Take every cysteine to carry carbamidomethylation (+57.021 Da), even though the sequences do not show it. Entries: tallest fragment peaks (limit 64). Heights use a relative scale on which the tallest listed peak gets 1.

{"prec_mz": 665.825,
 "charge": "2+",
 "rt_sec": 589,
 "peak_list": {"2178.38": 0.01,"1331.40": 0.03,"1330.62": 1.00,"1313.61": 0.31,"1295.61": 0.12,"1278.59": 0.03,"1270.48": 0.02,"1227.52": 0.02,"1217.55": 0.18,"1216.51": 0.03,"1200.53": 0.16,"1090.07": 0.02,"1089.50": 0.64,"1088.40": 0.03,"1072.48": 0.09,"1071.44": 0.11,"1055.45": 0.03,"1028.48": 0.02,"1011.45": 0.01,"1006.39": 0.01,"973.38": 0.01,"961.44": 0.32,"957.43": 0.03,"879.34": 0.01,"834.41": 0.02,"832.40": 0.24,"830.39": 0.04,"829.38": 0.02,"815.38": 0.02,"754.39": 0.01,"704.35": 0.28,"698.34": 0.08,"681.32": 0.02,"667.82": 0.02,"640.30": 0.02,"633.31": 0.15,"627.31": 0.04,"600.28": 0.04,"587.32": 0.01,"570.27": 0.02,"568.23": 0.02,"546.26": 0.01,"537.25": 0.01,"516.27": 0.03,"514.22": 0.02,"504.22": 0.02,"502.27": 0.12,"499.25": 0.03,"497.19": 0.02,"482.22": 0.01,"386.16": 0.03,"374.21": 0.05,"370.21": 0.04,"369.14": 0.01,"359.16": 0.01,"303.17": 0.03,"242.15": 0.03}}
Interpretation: LQQEQAMQAQR
Estimated probability: 99%
Modified residues: none; Theoretical neutral mass: 1329.6459 Da; Matched intensity: 56%; From protein: Cytoskeleton assembly control protein (PDIGIT_LOCUS8702, A0A9W4UFQ7); Observed mass: 1329.635 Da
Labelled peaks: {"y2": 303.17, "y3": 374.21, "y4": 502.27, "y5": 633.31, "y6": 704.35, "y7": 832.40, "y8": 961.44, "y9": 1089.50, "y10": 1217.55, "b2": 242.15, "b3": 370.21, "b4": 499.25, "b5": 627.31, "b6": 698.34, "b7": 829.38, "b8": 957.43, "b9": 1028.48, "y7-NH3": 815.38, "y9-NH3": 1072.48, "y10-NH3": 1200.53, "y10-H2O++": 600.28, "b4-NH3": 482.22, "b6-NH3": 681.32, "b9-NH3": 1011.45, "internal QQE": 386.16, "internal QQEQ": 514.22}

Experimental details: The sample material stems from Periconia digitata. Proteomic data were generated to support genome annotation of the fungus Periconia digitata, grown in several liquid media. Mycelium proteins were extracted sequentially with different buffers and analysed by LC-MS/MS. Sample conditions: strain: Y3 (CNCM I-4278); material: mycelium. Protease used: trypsin. Note that the instrument was timsTOF Pro.